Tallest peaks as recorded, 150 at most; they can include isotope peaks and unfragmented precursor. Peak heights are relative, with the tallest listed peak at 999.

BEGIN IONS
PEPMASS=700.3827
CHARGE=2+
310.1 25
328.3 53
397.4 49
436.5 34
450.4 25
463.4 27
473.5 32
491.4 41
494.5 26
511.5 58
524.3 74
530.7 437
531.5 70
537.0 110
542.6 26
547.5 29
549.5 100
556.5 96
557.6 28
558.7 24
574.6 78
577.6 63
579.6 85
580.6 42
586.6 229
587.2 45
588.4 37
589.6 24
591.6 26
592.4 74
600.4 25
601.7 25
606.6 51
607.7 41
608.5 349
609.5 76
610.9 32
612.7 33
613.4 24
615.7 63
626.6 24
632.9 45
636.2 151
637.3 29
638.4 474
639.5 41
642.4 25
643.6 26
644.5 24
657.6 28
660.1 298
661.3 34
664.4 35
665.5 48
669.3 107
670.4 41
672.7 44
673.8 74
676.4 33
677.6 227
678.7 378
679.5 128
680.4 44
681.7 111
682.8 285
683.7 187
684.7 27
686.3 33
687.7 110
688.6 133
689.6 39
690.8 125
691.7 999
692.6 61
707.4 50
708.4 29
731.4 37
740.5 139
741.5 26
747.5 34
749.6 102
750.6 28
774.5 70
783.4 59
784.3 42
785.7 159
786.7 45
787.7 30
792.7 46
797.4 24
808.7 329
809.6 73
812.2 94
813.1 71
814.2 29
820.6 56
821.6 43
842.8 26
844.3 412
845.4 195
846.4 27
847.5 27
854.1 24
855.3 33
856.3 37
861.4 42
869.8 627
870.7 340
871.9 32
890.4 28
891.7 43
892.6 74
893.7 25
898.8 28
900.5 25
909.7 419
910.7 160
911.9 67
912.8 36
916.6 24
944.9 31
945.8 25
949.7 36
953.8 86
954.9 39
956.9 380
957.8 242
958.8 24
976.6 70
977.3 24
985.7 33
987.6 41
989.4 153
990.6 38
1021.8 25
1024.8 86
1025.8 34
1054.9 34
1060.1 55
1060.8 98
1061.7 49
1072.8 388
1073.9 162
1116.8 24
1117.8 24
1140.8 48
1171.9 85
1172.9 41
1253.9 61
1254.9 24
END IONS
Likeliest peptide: EVVYTLSPNHLK [confident]
PTMs: none
Chemical formula: C64H102N16O19
Monoisotopic mass: 1398.7507 Da
Precursor mass error: +0.1 ppm
Explained intensity: 32%
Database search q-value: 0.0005
Stretches of unproven order: L6-S7, L11-K12
Assigned peaks:
| m/z | ion |
|---|---|
| 397.4 | y3 |
| 511.5 | y4 |
| 608.5 | y5 |
| 808.7 | y7 |
| 909.7 | y8 |
| 1072.8 | y9 |
| 537.0 | y9^2+ |
| 1171.9 | y10 |
| 586.6 | y10^2+ |
| 636.2 | y11^2+ |
| 328.3 | b3 |
| 491.4 | b4 |
| 592.4 | b5 |
| 792.7 | b7 |
| 1140.8 | b10 |
| 891.7 | y8-18 |
| 687.7 | b6-18 |
| 774.5 | b7-18 |
| 985.7 | b9-18 |
| 463.4 | a4 |
| 677.6 | y6-18 or a6 |
| 691.7 | p-18^2+ |
| 609.5 | y5 isotope |
| 809.6 | y7 isotope |
| 910.7 | y8 isotope |
| 1073.9 | y9 isotope |
| 1172.9 | y10 isotope |

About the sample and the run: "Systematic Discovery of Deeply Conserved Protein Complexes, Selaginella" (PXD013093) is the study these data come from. Species: Selaginella moellendorffii. Conditions of this sample: run type: fraction series; material: green tissue; extract: native protein extract, size exclusion chromatography; fraction: SEC fraction 06. Peptides were generated by digestion with trypsin. Note that the instrument was Orbitrap Fusion Lumos. Fragment m/z values are accurate only to about 0.5.